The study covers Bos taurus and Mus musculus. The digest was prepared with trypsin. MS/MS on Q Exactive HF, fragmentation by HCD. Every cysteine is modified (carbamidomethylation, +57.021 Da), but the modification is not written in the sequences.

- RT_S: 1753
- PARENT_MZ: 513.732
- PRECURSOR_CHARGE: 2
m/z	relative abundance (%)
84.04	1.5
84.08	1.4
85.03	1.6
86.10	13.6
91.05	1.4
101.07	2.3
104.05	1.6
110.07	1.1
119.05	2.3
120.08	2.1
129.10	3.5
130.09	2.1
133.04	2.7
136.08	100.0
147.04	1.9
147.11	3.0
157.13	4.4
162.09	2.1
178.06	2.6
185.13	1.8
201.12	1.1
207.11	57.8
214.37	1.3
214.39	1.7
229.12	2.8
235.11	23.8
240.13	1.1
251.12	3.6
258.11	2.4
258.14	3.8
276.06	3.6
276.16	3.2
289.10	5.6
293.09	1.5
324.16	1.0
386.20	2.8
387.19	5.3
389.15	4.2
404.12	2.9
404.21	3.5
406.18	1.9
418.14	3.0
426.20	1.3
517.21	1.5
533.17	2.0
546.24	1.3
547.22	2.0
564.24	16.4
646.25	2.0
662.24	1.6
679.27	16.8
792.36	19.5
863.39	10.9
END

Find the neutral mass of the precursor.
The m/z less the proton mass (1.00728), all multiplied by 2, is 1025.449 Da.

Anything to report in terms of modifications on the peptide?
No.

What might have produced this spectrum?
YALDCQEK, firm, 99%

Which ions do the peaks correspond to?
E-18 immonium = 84.04; K-17 immonium = 84.08; L/I immonium = 86.10; Q immonium = 101.07; y1-18 = 129.10; y1-17 = 130.09; C(cam) immonium = 133.04; Y immonium = 136.08; y1 = 147.11; internal-AL-28 = 157.13; internal-AL = 185.13; internal-LD-28 = 201.12; a2 = 207.11; internal-LD = 229.12; b2 = 235.11; internal-QE = 258.11; y2-18 = 258.14; internal-DC = 276.06; y2 = 276.16; internal-CQ = 289.10; y3-18 = 386.20; y3-17 = 387.19; internal-LDC = 389.15; internal-DCQ = 404.12; y3 = 404.21; internal-CQE = 418.14; internal-LDCQ = 517.21; internal-DCQE = 533.17; y4-18 = 546.24; y4-17 = 547.22; y4 = 564.24; y5-17 = 662.24; y5 = 679.27; y6 = 792.36; y7 = 863.39